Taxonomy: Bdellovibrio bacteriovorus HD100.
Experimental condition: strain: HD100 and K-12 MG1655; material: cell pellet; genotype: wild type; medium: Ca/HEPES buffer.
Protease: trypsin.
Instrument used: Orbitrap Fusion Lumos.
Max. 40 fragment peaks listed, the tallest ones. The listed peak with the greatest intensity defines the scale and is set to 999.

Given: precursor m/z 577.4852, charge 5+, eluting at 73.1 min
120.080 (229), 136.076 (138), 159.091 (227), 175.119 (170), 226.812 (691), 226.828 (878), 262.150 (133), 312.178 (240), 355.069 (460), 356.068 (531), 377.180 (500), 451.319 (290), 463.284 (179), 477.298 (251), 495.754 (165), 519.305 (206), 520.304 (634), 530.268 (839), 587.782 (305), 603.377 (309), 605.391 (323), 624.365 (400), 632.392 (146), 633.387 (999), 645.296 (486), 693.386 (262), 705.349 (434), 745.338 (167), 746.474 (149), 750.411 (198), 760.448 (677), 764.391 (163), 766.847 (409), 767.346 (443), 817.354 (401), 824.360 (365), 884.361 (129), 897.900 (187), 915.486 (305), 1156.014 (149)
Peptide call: [+304.2071]-GTGLLNTQFDGWDDYRGEIEHR
Probability: 0.99
PTMs: a TMTpro tag on the N-terminus; Chemical formula: C120[13C]7H188N34[15N]2O41; Calculated monoisotopic mass: 2882.3908 Da; Intensity explained: 48%; Bonds covered: 12 of 21; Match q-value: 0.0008; Organism: Bdellovibrio bacteriovorus; Measured neutral mass: 2882.390 Da; Order not shown by the fragments: G1-T2, N6-Q8, G11-W12, Y15-E20
Identified fragments: immonium F at 120.080, immonium Y at 136.076, immonium W at 159.091, y1 at 175.119, y2 at 312.178, TQF internal at 377.180, b2 at 463.284, b3 at 520.304, y8^2+ at 530.268, y9^2+ at 587.782, a4 at 605.391, b4 at 633.387, y10^2+ at 645.296, b5 at 746.474, y12^2+ at 766.847, y12^2+ isotope at 767.346, y13^2+ at 824.360, y14^2+ at 897.900